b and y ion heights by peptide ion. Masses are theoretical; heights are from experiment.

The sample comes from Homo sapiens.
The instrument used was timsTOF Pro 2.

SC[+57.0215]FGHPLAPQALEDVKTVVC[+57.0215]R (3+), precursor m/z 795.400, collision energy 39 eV
m/z = 335.150 i = 36 ion = y(2)
m/z = 634.334 i = 59 ion = y(5)
m/z = 757.903 i = 100 ion = y(13)++
m/z = 861.497 i = 44 ion = y(7)
m/z = 870.393 i = 25 ion = b(8)
m/z = 898.490 i = 28 ion = y(16)++

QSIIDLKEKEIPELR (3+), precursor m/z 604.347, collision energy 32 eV
m/z = 216.098 i = 34 ion = b(2)
m/z = 257.653 i = 69 ion = y(4)++
m/z = 288.203 i = 57 ion = y(2)
m/z = 417.246 i = 51 ion = y(3)
m/z = 442.764 i = 50 ion = y(7)++
m/z = 507.285 i = 84 ion = y(8)++
m/z = 514.298 i = 93 ion = y(4)
m/z = 571.332 i = 86 ion = y(9)++
m/z = 627.382 i = 53 ion = y(5)
m/z = 627.874 i = 100 ion = y(10)++
m/z = 670.377 i = 39 ion = b(6)
m/z = 685.388 i = 50 ion = y(11)++
m/z = 741.930 i = 50 ion = y(12)++
m/z = 756.425 i = 91 ion = y(6)
m/z = 762.419 i = 44 ion = b(13)++
m/z = 798.472 i = 72 ion = b(7)
m/z = 841.988 i = 61 ion = y(14)++
m/z = 884.520 i = 53 ion = y(7)
m/z = 1013.563 i = 66 ion = y(8)

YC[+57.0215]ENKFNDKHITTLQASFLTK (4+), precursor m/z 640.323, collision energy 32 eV
m/z = 361.245 i = 44 ion = y(3)
m/z = 508.313 i = 7 ion = y(4)
m/z = 567.187 i = 7 ion = b(4)
m/z = 595.345 i = 64 ion = y(5)
m/z = 666.382 i = 72 ion = y(6)
m/z = 668.791 i = 98 ion = b(10)++
m/z = 680.385 i = 46 ion = y(12)++
m/z = 695.282 i = 66 ion = b(5)
m/z = 725.333 i = 77 ion = b(11)++
m/z = 744.433 i = 82 ion = y(13)++
m/z = 775.856 i = 54 ion = b(12)++
m/z = 794.441 i = 56 ion = y(7)
m/z = 826.380 i = 51 ion = b(13)++
m/z = 842.350 i = 40 ion = b(6)
m/z = 858.968 i = 76 ion = y(15)++
m/z = 882.922 i = 100 ion = b(14)++
m/z = 907.525 i = 40 ion = y(8)
m/z = 946.952 i = 87 ion = b(15)++
m/z = 956.393 i = 50 ion = b(7)
m/z = 1008.572 i = 31 ion = y(9)
m/z = 1071.420 i = 36 ion = b(8)
m/z = 1109.620 i = 36 ion = y(10)
m/z = 1199.515 i = 21 ion = b(9)
m/z = 1222.704 i = 48 ion = y(11)

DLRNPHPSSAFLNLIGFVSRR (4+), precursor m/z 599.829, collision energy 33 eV
m/z = 367.191 i = 52 ion = b(6)++
m/z = 385.219 i = 8 ion = b(3)
m/z = 417.751 i = 56 ion = y(7)++
m/z = 418.252 i = 36 ion = y(3)
m/z = 459.233 i = 51 ion = b(8)++
m/z = 499.262 i = 57 ion = b(4)
m/z = 502.749 i = 44 ion = b(9)++
m/z = 517.320 i = 22 ion = y(4)
m/z = 531.314 i = 56 ion = y(9)++
m/z = 587.856 i = 44 ion = y(10)++
m/z = 596.315 i = 28 ion = b(5)
m/z = 611.802 i = 34 ion = b(11)++
m/z = 661.391 i = 81 ion = y(11)++
m/z = 664.389 i = 26 ion = y(5)
m/z = 668.344 i = 44 ion = b(12)++
m/z = 696.909 i = 53 ion = y(12)++
m/z = 721.410 i = 63 ion = y(6)
m/z = 725.365 i = 29 ion = b(13)++
m/z = 733.374 i = 82 ion = b(6)
m/z = 740.425 i = 74 ion = y(13)++
m/z = 781.907 i = 24 ion = b(14)++
m/z = 783.941 i = 52 ion = y(14)++
m/z = 832.468 i = 100 ion = y(15)++
m/z = 834.494 i = 36 ion = y(7)
m/z = 947.578 i = 15 ion = y(8)
m/z = 1004.491 i = 36 ion = b(9)
m/z = 1174.705 i = 14 ion = y(10)

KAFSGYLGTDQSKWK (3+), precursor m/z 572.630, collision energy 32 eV
m/z = 231.147 i = 35 ion = y(3)++
m/z = 333.192 i = 35 ion = y(2)
m/z = 347.208 i = 48 ion = b(3)
m/z = 412.719 i = 36 ion = b(8)++
m/z = 446.730 i = 41 ion = y(7)++
m/z = 461.287 i = 46 ion = y(3)
m/z = 475.241 i = 57 ion = y(8)++
m/z = 491.261 i = 83 ion = b(5)
m/z = 520.756 i = 27 ion = b(10)++
m/z = 531.783 i = 43 ion = y(9)++
m/z = 548.319 i = 30 ion = y(4)
m/z = 613.314 i = 42 ion = y(10)++
m/z = 641.825 i = 37 ion = y(11)++
m/z = 654.325 i = 100 ion = b(6)
m/z = 676.378 i = 23 ion = y(5)
m/z = 685.341 i = 43 ion = y(12)++
m/z = 758.875 i = 35 ion = y(13)++
m/z = 767.409 i = 41 ion = b(7)
m/z = 791.405 i = 72 ion = y(6)
m/z = 794.394 i = 46 ion = y(14)++
m/z = 824.430 i = 33 ion = b(8)
m/z = 892.452 i = 64 ion = y(7)
m/z = 949.474 i = 70 ion = y(8)
m/z = 1040.505 i = 35 ion = b(10)
m/z = 1062.558 i = 18 ion = y(9)
m/z = 1168.563 i = 20 ion = b(11)
m/z = 1225.621 i = 30 ion = y(10)
m/z = 1282.643 i = 34 ion = y(11)

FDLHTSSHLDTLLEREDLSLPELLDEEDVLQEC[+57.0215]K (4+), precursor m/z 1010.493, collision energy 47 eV
m/z = 263.103 i = 98 ion = b(2)
m/z = 436.186 i = 67 ion = y(3)
m/z = 564.245 i = 75 ion = y(4)
m/z = 677.329 i = 22 ion = y(5)
m/z = 684.333 i = 52 ion = b(12)++
m/z = 858.903 i = 95 ion = y(14)++
m/z = 891.424 i = 65 ion = y(7)
m/z = 1015.504 i = 58 ion = y(17)++
m/z = 1020.467 i = 53 ion = y(8)
m/z = 1105.540 i = 100 ion = b(19)++
m/z = 1149.509 i = 71 ion = y(9)
m/z = 1153.527 i = 62 ion = b(10)
m/z = 1162.082 i = 76 ion = b(20)++
m/z = 1264.536 i = 47 ion = y(10)
m/z = 1275.130 i = 69 ion = b(22)++
m/z = 1331.672 i = 54 ion = b(23)++
m/z = 1377.620 i = 55 ion = y(11)
m/z = 1388.214 i = 99 ion = b(24)++